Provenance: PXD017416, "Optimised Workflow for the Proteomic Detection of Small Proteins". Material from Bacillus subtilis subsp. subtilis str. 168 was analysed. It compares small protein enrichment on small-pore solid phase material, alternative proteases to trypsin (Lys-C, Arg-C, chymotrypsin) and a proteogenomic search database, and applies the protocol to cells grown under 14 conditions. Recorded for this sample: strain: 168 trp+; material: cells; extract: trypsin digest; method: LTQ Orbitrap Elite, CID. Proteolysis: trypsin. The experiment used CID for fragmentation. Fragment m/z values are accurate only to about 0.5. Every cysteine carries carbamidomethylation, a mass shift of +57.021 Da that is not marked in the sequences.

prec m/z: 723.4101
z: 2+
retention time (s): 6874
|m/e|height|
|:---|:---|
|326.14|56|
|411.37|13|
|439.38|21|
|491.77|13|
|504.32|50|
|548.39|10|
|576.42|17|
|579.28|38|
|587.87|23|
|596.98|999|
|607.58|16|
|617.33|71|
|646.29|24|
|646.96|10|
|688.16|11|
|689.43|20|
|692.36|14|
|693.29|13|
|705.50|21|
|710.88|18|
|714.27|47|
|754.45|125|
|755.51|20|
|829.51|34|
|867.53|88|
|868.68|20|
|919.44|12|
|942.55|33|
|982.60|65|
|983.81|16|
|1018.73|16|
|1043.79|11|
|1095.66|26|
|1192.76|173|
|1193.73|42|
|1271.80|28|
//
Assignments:
* 504.32 = y4
* 579.28 = b6
* 587.87 = y10-18(2+)
* 596.98 = y10(2+)
* 617.33 = y5
* 646.29 = y11(2+)
* 754.45 = y6
* 755.51 = y6+i
* 829.51 = b8
* 867.53 = y7
* 868.68 = y7+i
* 942.55 = b9
* 982.60 = y8
* 1095.66 = y9
* 1192.76 = y10
* 1193.73 = y10+i
* 1271.80 = b12
Rank 1: (+26.02)-AGVPIDIHLTLDR (more likely than not)
Measured neutral mass: 1444.806 Da